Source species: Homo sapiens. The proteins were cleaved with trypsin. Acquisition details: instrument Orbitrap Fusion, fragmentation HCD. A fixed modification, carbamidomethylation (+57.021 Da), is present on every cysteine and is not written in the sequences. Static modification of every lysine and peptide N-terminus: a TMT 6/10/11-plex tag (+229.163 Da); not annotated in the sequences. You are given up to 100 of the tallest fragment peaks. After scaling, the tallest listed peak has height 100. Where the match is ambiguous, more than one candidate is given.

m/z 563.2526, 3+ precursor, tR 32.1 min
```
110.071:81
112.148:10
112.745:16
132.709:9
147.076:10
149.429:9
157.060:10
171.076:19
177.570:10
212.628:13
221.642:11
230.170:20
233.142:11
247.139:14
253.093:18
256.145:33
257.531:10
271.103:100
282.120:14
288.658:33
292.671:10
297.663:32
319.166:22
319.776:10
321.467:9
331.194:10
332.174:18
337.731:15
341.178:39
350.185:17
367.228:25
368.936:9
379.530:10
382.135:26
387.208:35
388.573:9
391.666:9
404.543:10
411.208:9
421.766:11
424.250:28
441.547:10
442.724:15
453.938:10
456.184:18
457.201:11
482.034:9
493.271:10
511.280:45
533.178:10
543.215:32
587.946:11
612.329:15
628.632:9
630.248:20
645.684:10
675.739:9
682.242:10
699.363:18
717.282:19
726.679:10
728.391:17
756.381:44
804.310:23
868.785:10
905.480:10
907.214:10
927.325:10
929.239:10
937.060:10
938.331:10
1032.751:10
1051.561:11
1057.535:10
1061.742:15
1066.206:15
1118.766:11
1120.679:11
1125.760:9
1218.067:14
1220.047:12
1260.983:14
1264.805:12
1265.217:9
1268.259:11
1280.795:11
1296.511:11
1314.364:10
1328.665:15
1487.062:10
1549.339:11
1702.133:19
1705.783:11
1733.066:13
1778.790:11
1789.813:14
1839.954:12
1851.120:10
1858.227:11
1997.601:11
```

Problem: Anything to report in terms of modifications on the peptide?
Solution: No, there is none to report.

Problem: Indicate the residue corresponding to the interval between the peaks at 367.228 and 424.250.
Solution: The gap amounts to 57.022; the matching residue is glycine (G) at residue mass 57.021.

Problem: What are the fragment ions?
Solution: 271.103 [y_2] | 456.184 [y_4] | 543.215 [y_5] | 630.248 [y_6] | 717.282 [y_7] | 804.310 [y_8] | 367.228 [b_1] | 424.250 [b_2] | 212.628 [b_2^2+] | 511.280 [b_3] | 256.145 [b_3^2+] | 612.329 [b_4] | 699.363 [b_5] | 350.185 [b_5^2+] | 756.381 [b_6] | 442.724 [b_7^2+] | 253.093 [y_2-H2O] | 382.135 [y_3-NH3] | 493.271 [b_3-H2O] | 247.139 [b_3-H2O^2+] | 297.663 [b_4-H2O^2+] | 341.178 [b_5-H2O^2+] | 728.391 [a_6] | 110.071 [imm. H] | 230.170 [whole tag]

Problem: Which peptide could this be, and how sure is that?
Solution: HGSTSGQSSSSGQHD
Match confidence: 0.99

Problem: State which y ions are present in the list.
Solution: y2, y4, y5, y6, y7 and y8.

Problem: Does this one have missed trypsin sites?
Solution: Zero missed sites.

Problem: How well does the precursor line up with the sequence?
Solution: -2.2 ppm, based on a calculated m/z of 563.2538.